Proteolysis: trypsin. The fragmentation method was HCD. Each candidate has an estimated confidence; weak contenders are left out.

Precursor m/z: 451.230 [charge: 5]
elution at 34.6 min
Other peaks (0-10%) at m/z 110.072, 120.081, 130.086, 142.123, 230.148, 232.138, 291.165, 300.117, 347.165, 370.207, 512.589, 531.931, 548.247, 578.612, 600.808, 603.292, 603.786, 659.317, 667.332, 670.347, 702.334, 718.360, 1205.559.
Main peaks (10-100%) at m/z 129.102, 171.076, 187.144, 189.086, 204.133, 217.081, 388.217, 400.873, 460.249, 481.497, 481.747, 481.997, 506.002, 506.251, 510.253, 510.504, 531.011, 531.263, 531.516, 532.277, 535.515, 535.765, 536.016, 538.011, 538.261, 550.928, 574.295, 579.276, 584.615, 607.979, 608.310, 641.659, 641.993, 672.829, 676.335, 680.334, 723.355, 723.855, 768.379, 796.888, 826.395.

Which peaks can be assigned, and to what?
* 204.133 = y2
* 291.165 = y3
* 388.217 = y4
* 532.277 = y9^2
* 600.808 = y10^2
* 400.873 = y10^3
* 672.829 = y12^2
* 723.355 = y13^2
* 796.888 = y14^2
* 574.295 = y15^3
* 607.979 = y16^3
* 641.659 = y17^3
* 723.855 = b13^2
* 129.102 = y1-H2O
* 130.086 = y1-NH3
* 370.207 = y4-H2O
* 187.144 = a2
* 300.117 = internal DPS
* 548.247 = internal ERFD
* 110.072 = Imm-H
* 120.081 = Imm-F
* 608.310 = y16^3 13C
* 641.993 = y17^3 13C

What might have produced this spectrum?
LTDTTKFTGSHKERFDPSGK
Probability correct: 99%

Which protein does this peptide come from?
Tubulin polymerization-promoting protein (TPPP, O94811), residues 166 to 185.

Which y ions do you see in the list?
y2, y3, y4, y9, y10, y12, y13, y14, y15, y16 and y17.